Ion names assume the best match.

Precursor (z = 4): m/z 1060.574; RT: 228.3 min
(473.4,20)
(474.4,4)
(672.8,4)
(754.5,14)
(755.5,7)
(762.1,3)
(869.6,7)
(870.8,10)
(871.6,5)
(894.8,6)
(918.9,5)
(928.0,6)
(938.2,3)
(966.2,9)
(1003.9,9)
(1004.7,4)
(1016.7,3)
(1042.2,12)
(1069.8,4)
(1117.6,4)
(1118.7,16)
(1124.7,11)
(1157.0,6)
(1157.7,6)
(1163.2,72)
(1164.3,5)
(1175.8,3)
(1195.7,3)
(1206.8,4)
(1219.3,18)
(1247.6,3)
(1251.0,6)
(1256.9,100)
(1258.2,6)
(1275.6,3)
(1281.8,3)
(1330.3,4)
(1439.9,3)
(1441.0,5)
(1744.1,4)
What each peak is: 473.4 y2, 754.5 y5, 869.6 y6, 1016.7 y7, 1117.6 y8, 966.2 b26+++, 1003.9 b27+++, 1124.7 b30+++, 1118.7 b30-NH3+++ or b30-H2O+++, 474.4 y2 isotope, 755.5 y5 isotope
ID: (+229.16)-LVQFQAPHLEEPHVGLESGIGGGVVDLNTFDPALPK(+229.16)
How sure: very likely
Next best: n/a
Modifications: a TMT 6/10/11-plex tag on the N-terminus and a TMT 6/10/11-plex tag on K36
Molecular formula: C188[13C]8H306N46[15N]2O56
Calculated monoisotopic mass: 4238.2781 Da
Explained intensity: 25%
Bonds covered: 7 of 35
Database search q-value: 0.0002
From protein: Oxaloacetate tautomerase Fahd2a, mitochondrial (Fahd2a, B2RYW9)
Residues: 29-64
Observed mass: 4238.267 Da

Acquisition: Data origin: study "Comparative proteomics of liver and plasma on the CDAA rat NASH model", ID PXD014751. The origin of the sample is Rattus norvegicus. Recorded for this sample: strain: Han Wistar (RjHan:WI); time: 12 weeks on diet; diet: CDAA and CSAA animals mixed in one TMT plex. The protease here was trypsin. Data were collected with CID fragmentation on Orbitrap Fusion Lumos. MS2 resolution: low (0.5 m/z tolerance).